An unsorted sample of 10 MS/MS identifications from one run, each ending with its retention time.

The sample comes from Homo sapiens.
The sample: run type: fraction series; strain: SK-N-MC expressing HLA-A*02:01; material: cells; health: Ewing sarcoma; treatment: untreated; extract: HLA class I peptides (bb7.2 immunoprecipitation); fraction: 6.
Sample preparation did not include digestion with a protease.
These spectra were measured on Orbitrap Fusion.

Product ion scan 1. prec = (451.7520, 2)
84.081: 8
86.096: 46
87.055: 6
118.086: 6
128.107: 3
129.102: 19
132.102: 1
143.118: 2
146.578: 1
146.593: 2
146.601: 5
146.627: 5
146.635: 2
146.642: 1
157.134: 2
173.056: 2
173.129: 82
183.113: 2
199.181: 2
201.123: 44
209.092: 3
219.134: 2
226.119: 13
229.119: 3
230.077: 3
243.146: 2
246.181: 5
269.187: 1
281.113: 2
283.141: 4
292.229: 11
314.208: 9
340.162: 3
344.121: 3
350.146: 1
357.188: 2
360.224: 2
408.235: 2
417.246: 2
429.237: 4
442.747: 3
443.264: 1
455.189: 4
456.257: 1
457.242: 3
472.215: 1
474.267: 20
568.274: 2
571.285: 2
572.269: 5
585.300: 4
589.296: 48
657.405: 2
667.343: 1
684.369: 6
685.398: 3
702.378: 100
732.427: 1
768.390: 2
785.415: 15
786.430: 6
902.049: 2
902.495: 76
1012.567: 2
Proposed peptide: SLLDGGNKV
Posterior probability: 99%
Ion assignments: 84.081: immonium K-17 | 86.096: immonium L/I | 87.055: immonium N | 118.086: y1 | 173.056: DG internal | 173.129: a2 | 183.113: b2-18 | 201.123: b2 | 229.119: LD internal | 230.077: DGG internal | 243.146: NK internal | 246.181: y2 | 314.208: b3 | 344.121: DGGN internal | 357.188: GGNK internal | 360.224: y3 | 408.235: y8^2 | 417.246: y4 | 429.237: b4 | 442.747: precursor-18^2 | 457.242: y5-17 | 474.267: y5 | 571.285: y6-18 | 572.269: y6-17 | 589.296: y6 | 684.369: y7-18 | 702.378: y7 | 768.390: b8-17 | 785.415: b8 | 902.495: precursor
Elution time: 45.0 minutes

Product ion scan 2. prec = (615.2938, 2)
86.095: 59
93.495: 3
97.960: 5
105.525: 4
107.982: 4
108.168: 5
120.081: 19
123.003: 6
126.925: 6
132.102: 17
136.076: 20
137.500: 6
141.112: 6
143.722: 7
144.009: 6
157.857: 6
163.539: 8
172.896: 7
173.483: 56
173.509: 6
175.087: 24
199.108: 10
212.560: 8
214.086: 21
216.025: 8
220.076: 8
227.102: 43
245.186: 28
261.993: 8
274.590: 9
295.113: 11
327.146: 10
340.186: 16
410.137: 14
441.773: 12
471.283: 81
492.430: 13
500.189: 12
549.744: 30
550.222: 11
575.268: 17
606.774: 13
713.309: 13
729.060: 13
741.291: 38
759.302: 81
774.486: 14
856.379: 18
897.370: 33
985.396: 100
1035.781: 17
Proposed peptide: FM(ox)DYSVPEIL
Posterior probability: 99%
Ion assignments: 86.095: immonium L/I | 120.081: immonium F | 132.102: y1 | 136.076: immonium Y | 199.108: PE-28 internal | 227.102: PE internal | 245.186: y2 | 295.113: b2 | 340.186: PEI internal | 410.137: b3 | 471.283: y4 | 606.774: precursor-17^2 | 741.291: b6-18 | 759.302: b6 | 985.396: b8
Elution time: 96.5 minutes

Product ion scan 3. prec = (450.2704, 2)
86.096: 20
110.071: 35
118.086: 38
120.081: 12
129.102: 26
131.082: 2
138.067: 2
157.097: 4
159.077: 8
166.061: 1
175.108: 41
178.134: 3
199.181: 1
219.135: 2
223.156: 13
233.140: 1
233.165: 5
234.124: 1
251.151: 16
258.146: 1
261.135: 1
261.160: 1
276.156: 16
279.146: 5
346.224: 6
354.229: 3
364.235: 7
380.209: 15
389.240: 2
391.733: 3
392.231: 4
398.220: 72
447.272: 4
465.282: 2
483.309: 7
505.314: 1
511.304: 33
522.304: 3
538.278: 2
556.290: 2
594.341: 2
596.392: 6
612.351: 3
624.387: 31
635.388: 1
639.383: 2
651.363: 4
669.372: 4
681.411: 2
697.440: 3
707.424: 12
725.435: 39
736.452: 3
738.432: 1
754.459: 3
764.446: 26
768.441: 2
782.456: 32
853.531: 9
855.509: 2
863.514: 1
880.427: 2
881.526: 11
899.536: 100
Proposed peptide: FIHIITGV
Posterior probability: 99%
Ion assignments: 86.096: immonium L/I | 110.071: immonium H | 118.086: y1 | 120.081: immonium F | 131.082: TG-28 internal | 157.097: y2-18 | 159.077: TG internal | 175.108: y2 | 223.156: IH-28 internal | 233.165: a2 | 251.151: IH internal | 258.146: y3-18 | 261.160: b2 | 276.156: y3 | 364.235: IHI internal | 380.209: b3-18 | 389.240: y4 | 391.733: b7^2 | 398.220: b3 | 465.282: HIIT internal | 483.309: a4 | 511.304: b4 | 596.392: a5 | 624.387: b5 | 639.383: y6 | 697.440: a6 | 707.424: b6-18 | 725.435: b6 | 754.459: a7 | 764.446: b7-18 | 782.456: b7 | 899.536: precursor
Elution time: 73.4 minutes

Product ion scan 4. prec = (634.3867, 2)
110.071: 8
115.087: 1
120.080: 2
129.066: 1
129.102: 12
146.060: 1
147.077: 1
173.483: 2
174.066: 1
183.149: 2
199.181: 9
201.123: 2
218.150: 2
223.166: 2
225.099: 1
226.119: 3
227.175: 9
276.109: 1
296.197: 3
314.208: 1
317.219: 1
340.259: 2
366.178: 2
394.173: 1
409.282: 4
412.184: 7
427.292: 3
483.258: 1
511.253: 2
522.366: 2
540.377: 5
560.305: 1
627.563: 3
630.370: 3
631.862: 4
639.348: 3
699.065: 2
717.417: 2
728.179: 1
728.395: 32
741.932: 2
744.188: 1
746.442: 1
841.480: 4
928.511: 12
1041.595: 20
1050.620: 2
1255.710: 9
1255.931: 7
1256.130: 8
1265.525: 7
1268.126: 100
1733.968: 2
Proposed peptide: LLLSLPAGADVKA
Posterior probability: 99%
Ion assignments: 199.181: a2 | 201.123: y2-17 | 218.150: y2 | 226.119: PAG internal | 227.175: b2 | 296.197: LLS-18 internal | 314.208: LLS internal | 317.219: y3 | 340.259: b3 | 409.282: b4-18 | 412.184: PAGAD internal | 427.292: b4 | 511.253: PAGADV internal | 522.366: b5-18 | 540.377: b5 | 560.305: y6 | 728.395: y8 | 841.480: y9 | 928.511: y10 | 1041.595: y11 | 1050.620: b11
Elution time: 77.3 minutes

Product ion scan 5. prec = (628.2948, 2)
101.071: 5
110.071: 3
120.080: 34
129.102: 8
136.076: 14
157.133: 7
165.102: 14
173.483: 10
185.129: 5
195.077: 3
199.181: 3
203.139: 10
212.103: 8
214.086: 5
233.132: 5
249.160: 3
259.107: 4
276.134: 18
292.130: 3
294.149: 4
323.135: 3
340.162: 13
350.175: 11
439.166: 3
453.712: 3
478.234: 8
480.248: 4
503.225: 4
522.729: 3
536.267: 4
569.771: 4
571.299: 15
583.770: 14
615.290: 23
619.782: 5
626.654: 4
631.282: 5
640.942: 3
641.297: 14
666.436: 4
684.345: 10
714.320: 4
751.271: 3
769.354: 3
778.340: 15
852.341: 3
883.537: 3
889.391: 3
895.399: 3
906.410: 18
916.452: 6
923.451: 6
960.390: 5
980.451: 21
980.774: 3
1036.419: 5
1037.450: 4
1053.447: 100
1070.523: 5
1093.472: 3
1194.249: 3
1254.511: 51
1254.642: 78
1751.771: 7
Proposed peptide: FQPNQYQM(ox)LA
Posterior probability: 99%
Ion assignments: 101.071: immonium Q | 120.080: immonium F | 136.076: immonium Y | 185.129: y2-18 | 203.139: y2 | 212.103: PN internal | 259.107: b2-17 | 276.134: b2 | 292.130: QY internal | 340.162: QPN internal | 350.175: y3 | 439.166: YQM(ox) internal | 478.234: y4 | 503.225: PNQY internal | 615.290: b5 | 619.782: precursor-17^2 | 631.282: PNQYQ internal | 641.297: y5 | 769.354: y6 | 889.391: b7-17 | 906.410: b7 | 916.452: y8-64 | 980.451: y8 | 1036.419: b8-17 | 1053.447: b8
Elution time: 60.8 minutes

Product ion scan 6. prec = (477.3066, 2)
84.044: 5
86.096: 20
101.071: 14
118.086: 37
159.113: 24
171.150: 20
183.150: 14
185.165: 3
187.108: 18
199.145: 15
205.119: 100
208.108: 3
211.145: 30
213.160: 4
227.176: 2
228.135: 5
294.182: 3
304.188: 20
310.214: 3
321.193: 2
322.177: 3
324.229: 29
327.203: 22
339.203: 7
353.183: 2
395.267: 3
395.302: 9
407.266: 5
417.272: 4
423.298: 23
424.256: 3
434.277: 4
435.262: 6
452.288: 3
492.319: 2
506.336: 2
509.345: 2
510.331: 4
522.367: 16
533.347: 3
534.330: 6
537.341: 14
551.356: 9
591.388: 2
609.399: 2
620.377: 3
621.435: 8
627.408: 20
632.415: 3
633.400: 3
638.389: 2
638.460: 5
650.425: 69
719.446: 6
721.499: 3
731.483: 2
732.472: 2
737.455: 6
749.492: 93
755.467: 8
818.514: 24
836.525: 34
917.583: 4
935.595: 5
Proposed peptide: VVQPLLVSV
Posterior probability: 99%
Ion assignments: 84.044: immonium Q-17 | 86.096: immonium L/I | 101.071: immonium Q | 118.086: y1 | 171.150: a2 | 183.150: PL-28 internal | 185.165: LV-28 internal | 187.108: y2-18 | 199.145: b2 | 205.119: y2 | 211.145: PL internal | 213.160: LV internal | 227.176: LL internal | 228.135: VQ internal | 304.188: y3 | 324.229: PLL internal | 327.203: b3 | 339.203: QPL internal | 417.272: y4 | 423.298: PLLV internal | 424.256: b4 | 452.288: QPLL internal | 509.345: a5 | 510.331: PLLVS internal | 537.341: b5 | 609.399: y6-18 | 627.408: y6 | 632.415: b6-18 | 633.400: b6-17 | 650.425: b6 | 721.499: a7 | 731.483: b7-18 | 732.472: b7-17 | 737.455: y7-18 | 749.492: b7 | 755.467: y7 | 818.514: b8-18 | 836.525: b8
Elution time: 88.2 minutes

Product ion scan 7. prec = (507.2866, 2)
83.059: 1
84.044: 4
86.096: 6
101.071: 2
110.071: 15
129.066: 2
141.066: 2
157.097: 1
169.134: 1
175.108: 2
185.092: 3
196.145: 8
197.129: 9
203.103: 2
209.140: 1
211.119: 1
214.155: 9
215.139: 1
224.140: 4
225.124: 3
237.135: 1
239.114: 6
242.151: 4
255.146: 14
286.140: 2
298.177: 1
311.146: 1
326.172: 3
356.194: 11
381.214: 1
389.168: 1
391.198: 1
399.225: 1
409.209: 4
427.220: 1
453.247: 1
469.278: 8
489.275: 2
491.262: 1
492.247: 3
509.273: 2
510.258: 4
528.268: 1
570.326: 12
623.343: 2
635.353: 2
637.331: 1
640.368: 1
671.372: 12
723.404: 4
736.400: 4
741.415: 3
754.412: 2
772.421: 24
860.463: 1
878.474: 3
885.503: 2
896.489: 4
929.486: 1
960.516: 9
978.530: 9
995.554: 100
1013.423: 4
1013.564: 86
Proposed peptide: QLTTTITHV
Posterior probability: 99%
Ion assignments: 84.044: immonium Q-17 | 86.096: immonium L/I | 101.071: a1 | 110.071: immonium H | 214.155: a2 | 224.140: b2-18 | 225.124: b2-17 | 237.135: y2-18 | 242.151: b2 | 255.146: y2 | 326.172: b3-17 | 356.194: y3 | 427.220: b4-17 | 453.247: TITH internal | 469.278: y4 | 528.268: b5-17 | 570.326: y5 | 640.368: b6-18 | 671.372: y6 | 741.415: b7-18 | 754.412: y7-18 | 772.421: y7 | 878.474: b8-18 | 885.503: y8 | 896.489: b8 | 1013.564: precursor
Elution time: 46.2 minutes

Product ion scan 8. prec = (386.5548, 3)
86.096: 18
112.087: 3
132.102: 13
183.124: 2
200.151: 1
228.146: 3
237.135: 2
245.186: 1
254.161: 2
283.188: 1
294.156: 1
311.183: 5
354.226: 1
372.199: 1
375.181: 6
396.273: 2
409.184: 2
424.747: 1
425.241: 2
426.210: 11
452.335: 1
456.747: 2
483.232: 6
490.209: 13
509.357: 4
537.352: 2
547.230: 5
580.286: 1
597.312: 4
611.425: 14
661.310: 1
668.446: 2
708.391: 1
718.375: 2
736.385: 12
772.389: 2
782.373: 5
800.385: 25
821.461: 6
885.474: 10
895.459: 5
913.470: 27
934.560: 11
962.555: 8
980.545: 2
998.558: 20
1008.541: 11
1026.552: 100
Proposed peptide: RAM(ox)DGPRLLL
Posterior probability: 99%
Ion assignments: 86.096: immonium L/I | 112.087: immonium R-17 | 132.102: y1 | 200.151: a2 | 228.146: b2 | 245.186: y2 | 254.161: PR internal | 311.183: b3-64 | 375.181: b3 | 426.210: b4-64 | 483.232: b5-64 | 490.209: b4 | 547.230: b5 | 580.286: b6-64 | 611.425: y5 | 668.446: y6 | 736.385: b7-64 | 772.389: a7 | 782.373: b7-18 | 800.385: b7 | 885.474: a8 | 895.459: b8-18 | 913.470: b8 | 962.555: b9-64 | 998.558: a9 | 1008.541: b9-18 | 1026.552: b9
Elution time: 53.8 minutes

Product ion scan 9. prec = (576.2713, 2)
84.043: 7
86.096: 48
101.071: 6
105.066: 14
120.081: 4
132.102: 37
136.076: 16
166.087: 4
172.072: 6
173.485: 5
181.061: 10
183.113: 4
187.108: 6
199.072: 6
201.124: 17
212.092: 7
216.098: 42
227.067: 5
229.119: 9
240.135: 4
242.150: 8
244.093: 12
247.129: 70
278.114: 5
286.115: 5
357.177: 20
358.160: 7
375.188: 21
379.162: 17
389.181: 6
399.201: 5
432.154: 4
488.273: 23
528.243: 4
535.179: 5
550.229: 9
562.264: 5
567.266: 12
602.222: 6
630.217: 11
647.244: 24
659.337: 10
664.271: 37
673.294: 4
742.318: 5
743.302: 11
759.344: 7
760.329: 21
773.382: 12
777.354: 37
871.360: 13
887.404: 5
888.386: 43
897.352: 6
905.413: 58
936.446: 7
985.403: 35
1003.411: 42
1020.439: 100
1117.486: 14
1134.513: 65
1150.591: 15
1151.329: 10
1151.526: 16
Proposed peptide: SQYNGNLQDL
Posterior probability: 99%
Ion assignments: 84.043: immonium Q-17 | 86.096: immonium L/I | 101.071: immonium Q | 132.102: y1 | 136.076: immonium Y | 172.072: NG internal | 199.072: b2-17 | 216.098: b2 | 229.119: y2-18 | 242.150: LQ internal | 244.093: QD internal | 247.129: y2 | 278.114: YN internal | 286.115: NGN internal | 357.177: y3-18 | 358.160: y3-17 | 375.188: y3 | 379.162: b3 | 399.201: NGNL internal | 488.273: y4 | 550.229: b5 | 567.266: precursor-18^2 | 647.244: b6-17 | 659.337: y6 | 664.271: b6 | 759.344: b7-18 | 760.329: b7-17 | 773.382: y7 | 777.354: b7 | 887.404: b8-18 | 888.386: b8-17 | 905.413: b8 | 936.446: y8 | 1003.411: b9-17 | 1020.439: b9
Elution time: 60.0 minutes

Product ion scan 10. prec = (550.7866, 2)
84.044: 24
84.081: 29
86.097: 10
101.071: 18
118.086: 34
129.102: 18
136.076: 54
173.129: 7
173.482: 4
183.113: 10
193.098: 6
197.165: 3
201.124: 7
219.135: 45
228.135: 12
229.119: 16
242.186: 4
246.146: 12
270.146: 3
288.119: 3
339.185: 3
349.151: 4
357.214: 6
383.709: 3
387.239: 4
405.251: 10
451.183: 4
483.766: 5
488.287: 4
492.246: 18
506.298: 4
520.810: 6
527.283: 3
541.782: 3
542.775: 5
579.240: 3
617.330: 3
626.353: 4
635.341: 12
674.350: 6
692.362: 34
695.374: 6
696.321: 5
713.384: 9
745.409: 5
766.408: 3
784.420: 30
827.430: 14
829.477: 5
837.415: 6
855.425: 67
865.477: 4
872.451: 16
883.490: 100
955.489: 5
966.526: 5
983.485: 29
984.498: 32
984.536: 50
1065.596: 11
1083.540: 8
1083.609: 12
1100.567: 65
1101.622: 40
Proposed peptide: KLYTEGYQV
Posterior probability: 99%
Ion assignments: 84.044: immonium E-18 | 84.081: immonium K-17 | 86.097: immonium L/I | 101.071: immonium Q | 118.086: y1 | 136.076: immonium Y | 228.135: y2-18 | 229.119: y2-17 | 242.186: b2 | 246.146: y2 | 288.119: TEG internal | 349.151: GYQ internal | 387.239: b3-18 | 405.251: b3 | 451.183: YTEG internal | 488.287: b4-18 | 492.246: b8^2 | 506.298: b4 | 541.782: precursor-18^2 | 617.330: b5-18 | 635.341: b5 | 674.350: b6-18 | 692.362: b6 | 696.321: y6 | 827.430: a7 | 837.415: b7-18 | 855.425: b7 | 955.489: a8 | 983.485: b8 | 1100.567: precursor
Apparently also in the isolation window: KLDPATSAVTV/2 at m/z 551.31, with 219.135: y2 | 357.214: b3 | 626.353: b6 | 713.384: b7 | 745.409: y8 | 784.420: b8 | 883.490: b9 | 984.536: b10
Elution time: 48.4 minutes